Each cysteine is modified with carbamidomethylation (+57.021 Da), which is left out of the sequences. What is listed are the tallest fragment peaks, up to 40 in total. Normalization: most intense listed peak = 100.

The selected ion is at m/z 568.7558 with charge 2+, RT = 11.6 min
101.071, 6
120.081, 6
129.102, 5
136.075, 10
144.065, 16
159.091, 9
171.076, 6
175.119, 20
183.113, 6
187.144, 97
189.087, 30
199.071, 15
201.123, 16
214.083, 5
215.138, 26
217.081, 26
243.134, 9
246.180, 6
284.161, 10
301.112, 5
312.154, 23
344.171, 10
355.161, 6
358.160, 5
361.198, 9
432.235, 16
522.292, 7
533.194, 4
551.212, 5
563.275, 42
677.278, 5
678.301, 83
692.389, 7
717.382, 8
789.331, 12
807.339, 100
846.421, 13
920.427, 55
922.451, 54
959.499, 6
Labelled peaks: 159.091 imm. W; 175.119 y1; 187.144 int TL-CO; 189.087 a2; 199.071 b2-H2O; 215.138 int TL; 217.081 b2; 243.134 int LE; 312.154 b3-H2O; 344.171 y2-NH3; 358.160 int LED; 361.198 y2; 432.235 y3; 563.275 y4; 678.301 y5; 789.331 y6-H2O; 807.339 y6; 920.427 y7
Peptide call: DTLEDMAWR (prob. 99%)
Modified residues: none | Calculated mass: 1135.4968 Da | Mass error: +0.2 ppm | Matched intensity: 73% | Bond coverage: 7 of 8 | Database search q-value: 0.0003 | Order not shown by the fragments: D1-T2

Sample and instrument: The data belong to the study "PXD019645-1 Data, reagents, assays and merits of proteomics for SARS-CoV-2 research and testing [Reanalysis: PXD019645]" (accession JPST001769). The data also served to build spectral libraries for DIA and PRM assays of SARS-CoV-2 proteins. Digestion of the proteins employed trypsin. For these measurements the instrument was Orbitrap Fusion Lumos.